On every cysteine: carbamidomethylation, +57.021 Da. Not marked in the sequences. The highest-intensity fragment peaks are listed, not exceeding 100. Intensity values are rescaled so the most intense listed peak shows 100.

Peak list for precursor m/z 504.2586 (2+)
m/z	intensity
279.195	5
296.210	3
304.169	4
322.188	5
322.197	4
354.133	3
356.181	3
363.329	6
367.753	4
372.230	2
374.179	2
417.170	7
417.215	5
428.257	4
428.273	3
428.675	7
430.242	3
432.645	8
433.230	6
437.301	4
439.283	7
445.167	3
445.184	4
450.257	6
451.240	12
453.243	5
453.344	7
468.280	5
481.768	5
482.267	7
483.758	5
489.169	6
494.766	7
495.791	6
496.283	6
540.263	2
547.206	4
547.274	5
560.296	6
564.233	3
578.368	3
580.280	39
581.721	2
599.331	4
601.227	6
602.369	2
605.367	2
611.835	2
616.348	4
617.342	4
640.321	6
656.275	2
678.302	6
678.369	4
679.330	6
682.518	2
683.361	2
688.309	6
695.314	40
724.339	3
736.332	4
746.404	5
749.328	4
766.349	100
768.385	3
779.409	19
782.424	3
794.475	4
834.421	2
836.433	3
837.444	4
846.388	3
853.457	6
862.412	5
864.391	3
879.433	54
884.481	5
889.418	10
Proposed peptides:
1) KIADEEFR (prob. 0.95)
PTMs: none | Monoisotopic mass: 1006.5084 Da | Mass error: -5.7 ppm | Share of listed intensity explained: 48% | Cleavages seen: 7 of 7 | Precursor neutral mass: 1006.503 Da
Assigned peaks: 322.19 y2, 417.22 b7 2+, 428.26 b4, 433.23 y3-H2O, 451.24 y3, 580.28 y4, 695.31 y5, 749.33 y6-NH3, 766.35 y6, 862.41 y7-NH3, 879.43 y7

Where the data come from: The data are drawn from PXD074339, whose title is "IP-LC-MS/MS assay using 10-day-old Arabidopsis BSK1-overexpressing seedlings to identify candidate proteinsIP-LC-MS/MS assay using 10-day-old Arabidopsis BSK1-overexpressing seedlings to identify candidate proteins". This one is from Arabidopsis thaliana. Sample conditions: material: seedlings; time: 10 days; extract: anti-GFP immunoprecipitation. Digest: trypsin. Fragmentation by CID; spectra measured on timsTOF Pro.